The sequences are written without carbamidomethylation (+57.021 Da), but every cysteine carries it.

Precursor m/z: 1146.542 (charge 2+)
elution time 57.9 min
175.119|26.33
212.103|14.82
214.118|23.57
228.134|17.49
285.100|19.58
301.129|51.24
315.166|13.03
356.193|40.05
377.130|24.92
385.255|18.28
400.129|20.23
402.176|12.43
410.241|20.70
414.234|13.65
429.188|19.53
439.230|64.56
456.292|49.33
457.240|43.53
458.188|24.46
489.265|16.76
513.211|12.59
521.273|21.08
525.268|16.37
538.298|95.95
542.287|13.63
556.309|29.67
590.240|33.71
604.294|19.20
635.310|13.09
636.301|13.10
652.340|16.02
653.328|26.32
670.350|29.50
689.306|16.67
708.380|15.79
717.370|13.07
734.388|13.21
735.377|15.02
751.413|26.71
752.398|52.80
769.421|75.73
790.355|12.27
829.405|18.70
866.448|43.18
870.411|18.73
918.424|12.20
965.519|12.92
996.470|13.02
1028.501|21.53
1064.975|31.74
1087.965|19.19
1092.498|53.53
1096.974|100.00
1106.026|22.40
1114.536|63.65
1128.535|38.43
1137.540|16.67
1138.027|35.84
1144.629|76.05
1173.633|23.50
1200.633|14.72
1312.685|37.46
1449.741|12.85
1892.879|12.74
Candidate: M(ox)HDLNTDQENLVGTHDAPIR
P(correct): 99%
Formula: C94H150N30O35S | Calculated monoisotopic mass: 2291.0601 Da | Intensity explained: 20% | Bonds covered: 10 of 19 | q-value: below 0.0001 | Source protein: Mitotic checkpoint protein BUB3 (BUB3, O43684) | Position in protein: 81-100 | Protein's organism: Homo sapiens | Order not fixed by the main ion series: M1-H2, N5-D7, Q8-L11, G13-T14, H15-D16, P18-I19
Annotation:
175.119  y1
285.100  b2
385.255  y3
400.129  b3
456.292  y4
513.211  b4
652.340  y12-H2O²⁺
708.380  y6
866.448  y8
965.519  y9
1114.536  parent-CH4SO²⁺
1137.540  parent-H2O²⁺
1138.027  parent-NH3²⁺
1449.741  y13

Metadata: Sampled organism(s): Homo sapiens. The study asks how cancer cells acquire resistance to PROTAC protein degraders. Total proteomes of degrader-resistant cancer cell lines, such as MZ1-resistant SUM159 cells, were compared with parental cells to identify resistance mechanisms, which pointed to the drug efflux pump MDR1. Cells lysed in HEPES/4% SDS; LysC and trypsin digestion; C18 and PGC cleanup; label-free nanoLC on a 50 cm C18 column with a 305 min gradient; Q Exactive or Q Exactive Plus, top-15 data-dependent acquisition. Experimental condition: strain: SUM159; material: cancer cells; resistance: MZ1-resistant; extract: total proteome. Digest: trypsin. Fragmentation was carried out by HCD.